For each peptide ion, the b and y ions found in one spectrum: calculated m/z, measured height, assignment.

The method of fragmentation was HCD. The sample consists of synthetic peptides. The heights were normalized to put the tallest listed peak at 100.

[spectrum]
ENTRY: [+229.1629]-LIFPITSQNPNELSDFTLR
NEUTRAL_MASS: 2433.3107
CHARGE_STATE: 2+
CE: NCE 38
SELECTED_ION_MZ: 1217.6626
#mass,Abundance (%),annotation
175.119,13.0,y1
288.203,3.0,y2
343.254,100.0,b1
389.251,3.0,y3
456.338,92.0,b2
536.319,41.0,y4
603.407,54.0,b3
651.346,3.0,y5
738.378,7.0,y6
813.544,4.0,b5
851.462,12.0,y7
914.591,5.0,b6
980.505,3.0,y8
1191.600,18.0,y10
1243.725,6.0,b9
1305.643,5.0,y11
1520.734,8.0,y13
1621.782,5.0,y14
1831.918,13.0,y16

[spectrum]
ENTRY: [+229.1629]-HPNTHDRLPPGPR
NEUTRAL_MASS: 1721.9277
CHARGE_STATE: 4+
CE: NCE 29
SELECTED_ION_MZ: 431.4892
#mass,Abundance (%),annotation
175.119,8.0,y1
184.118,8.0,b1^2
213.627,1.0,y4^2
262.153,13.0,y5^2
272.172,8.0,y2
289.666,17.0,b3^2
329.193,8.0,y3
340.190,2.0,b4^2
348.861,6.0,y9^3
363.191,18.0,b7^3
367.229,100.0,b1
382.544,6.0,y10^3
396.746,24.0,y7^2
400.886,7.0,b8^3
408.719,2.0,b5^2
420.558,2.0,y11^3
426.246,43.0,y4
433.237,8.0,b9^3
452.909,65.0,y12^3
454.259,18.0,y8^2
466.233,9.0,b6^2
484.595,4.0,b11^3
522.789,39.0,y9^2
523.299,43.0,y5
544.283,10.0,b7^2
573.312,48.0,y10^2
578.325,7.0,b3
600.825,7.0,b8^2
630.334,48.0,y11^2
678.860,13.0,y12^2
679.372,13.0,b4

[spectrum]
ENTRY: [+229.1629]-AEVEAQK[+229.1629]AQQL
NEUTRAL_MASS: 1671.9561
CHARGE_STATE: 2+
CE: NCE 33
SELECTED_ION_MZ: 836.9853
#mass,Abundance (%),annotation
260.160,8.0,y2
301.207,40.0,b1
388.219,4.0,y3
430.250,67.0,b2
459.256,2.0,y4
529.318,32.0,b3
607.861,59.0,b7^2
643.379,57.0,b8^2
658.361,40.0,b4
707.409,97.0,b9^2
729.398,17.0,b5
771.438,100.0,b10^2
816.514,18.0,y5
857.457,15.0,b6
944.573,9.0,y6
1015.610,17.0,y7
1144.652,13.0,y8
1214.714,4.0,b7
1243.721,10.0,y9
1285.752,3.0,b8
1372.763,6.0,y10
1413.810,1.0,b9

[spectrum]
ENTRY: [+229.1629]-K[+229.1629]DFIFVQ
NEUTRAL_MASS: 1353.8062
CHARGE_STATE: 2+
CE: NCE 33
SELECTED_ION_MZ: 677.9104
#mass,Abundance (%),annotation
147.076,25.0,y1
246.145,13.0,y2
393.213,2.0,y3
481.807,45.0,b4^2
555.342,100.0,b5^2
587.428,1.0,b1
604.876,50.0,b6^2
702.455,3.0,b2
849.523,2.0,b3
962.608,5.0,b4
1109.676,5.0,b5
1208.744,2.0,b6

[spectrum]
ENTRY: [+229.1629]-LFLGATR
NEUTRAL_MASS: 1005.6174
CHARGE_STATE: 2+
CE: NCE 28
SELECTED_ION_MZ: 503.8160
#mass,Abundance (%),annotation
175.119,100.0,y1
343.254,55.0,b1
404.225,18.0,y4
490.323,28.0,b2
517.309,20.0,y5
603.407,24.0,b3
660.428,37.0,b4
664.378,65.0,y6
731.465,76.0,b5
832.513,57.0,b6

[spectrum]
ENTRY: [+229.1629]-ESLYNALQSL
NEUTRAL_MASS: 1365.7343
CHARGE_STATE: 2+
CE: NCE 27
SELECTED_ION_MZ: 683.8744
#mass,Abundance (%),annotation
132.102,13.0,y1
219.134,23.0,y2
347.193,20.0,y3
559.329,12.0,b3
722.392,23.0,b4
836.435,36.0,b5
907.472,100.0,b6
1020.556,97.0,b7
1148.615,21.0,b8

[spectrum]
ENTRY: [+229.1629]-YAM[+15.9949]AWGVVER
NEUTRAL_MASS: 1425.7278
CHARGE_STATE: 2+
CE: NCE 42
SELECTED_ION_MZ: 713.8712
#mass,Abundance (%),annotation
175.119,100.0,y1
304.162,9.0,y2
393.234,45.0,b1
403.230,8.0,y3
464.271,34.0,b2
502.298,3.0,y4
559.320,14.0,y5
611.306,7.0,b3
745.399,11.0,y6
816.436,20.0,y7
868.422,3.0,b5
925.444,5.0,b6

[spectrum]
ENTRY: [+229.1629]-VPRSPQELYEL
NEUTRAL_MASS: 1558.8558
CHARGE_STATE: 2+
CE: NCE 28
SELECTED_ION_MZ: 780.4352
#mass,Abundance (%),annotation
261.145,2.0,y2
329.239,25.0,b1
424.208,3.0,y3
447.772,2.0,b6^2
512.293,14.0,b7^2
568.835,15.0,b8^2
582.393,1.0,b3
650.367,33.0,b9^2
669.424,2.0,b4
714.888,100.0,b10^2
891.446,2.0,y7
894.536,1.0,b6
1023.578,3.0,b7
1136.662,4.0,b8
1231.632,19.0,y10
1299.726,2.0,b9

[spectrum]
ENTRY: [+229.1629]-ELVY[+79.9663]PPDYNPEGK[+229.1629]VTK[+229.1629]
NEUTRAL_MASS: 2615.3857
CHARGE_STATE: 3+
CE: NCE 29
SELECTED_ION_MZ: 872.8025
#mass,Abundance (%),annotation
359.213,25.0,b1
376.276,10.0,y1
467.328,4.0,y4^2
472.297,27.0,b2
477.323,11.0,y2
495.839,34.0,y5^2
571.365,32.0,b3
576.392,7.0,y3
608.887,85.0,y7^2
665.908,22.0,y8^2
747.440,100.0,y9^2
804.953,2.0,y10^2
814.395,65.0,b4
853.480,7.0,y11^2
902.006,75.0,y12^2
990.671,5.0,y5
1021.008,5.0,b13^2
1023.521,13.0,y13^2
1070.542,2.0,b14^2
1073.055,9.0,y14^2
1123.527,19.0,b7
1129.597,6.0,y15^2
1216.767,8.0,y7
1286.591,3.0,b8
1400.634,4.0,b9

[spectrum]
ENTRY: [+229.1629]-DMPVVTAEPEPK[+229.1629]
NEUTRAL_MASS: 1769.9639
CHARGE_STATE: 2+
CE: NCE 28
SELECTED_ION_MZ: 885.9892
#mass,Abundance (%),annotation
345.197,32.0,b1
376.276,3.0,y1
473.328,100.0,y2
476.238,51.0,b2
573.290,5.0,b3
602.371,2.0,y3
648.374,2.0,y10^2
672.359,17.0,b4
699.424,55.0,y4
771.427,18.0,b5
828.466,7.0,y5
872.475,6.0,b6
899.504,6.0,y6
943.512,5.0,b7
1000.551,9.0,y7
1072.555,16.0,b8
1099.620,3.0,y8
1295.741,3.0,y10
1298.650,3.0,b10

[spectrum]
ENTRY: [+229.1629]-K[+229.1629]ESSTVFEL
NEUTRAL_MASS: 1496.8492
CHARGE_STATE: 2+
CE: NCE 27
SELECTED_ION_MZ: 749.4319
#mass,Abundance (%),annotation
261.145,2.0,y2
408.213,4.0,y3
445.771,2.0,b4^2
496.295,10.0,b5^2
545.829,45.0,b6^2
587.428,1.0,b1
619.363,50.0,b7^2
683.885,100.0,b8^2
716.471,1.0,b2
991.582,2.0,b5
1090.651,5.0,b6
1237.719,2.0,b7

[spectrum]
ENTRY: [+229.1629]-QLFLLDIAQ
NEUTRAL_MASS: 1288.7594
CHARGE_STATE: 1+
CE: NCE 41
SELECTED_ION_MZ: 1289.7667
#mass,Abundance (%),annotation
147.076,2.0,y1
358.229,100.0,b1
471.313,72.0,b2
618.381,62.0,b3
731.465,20.0,b4
844.549,4.0,b5
959.576,19.0,b6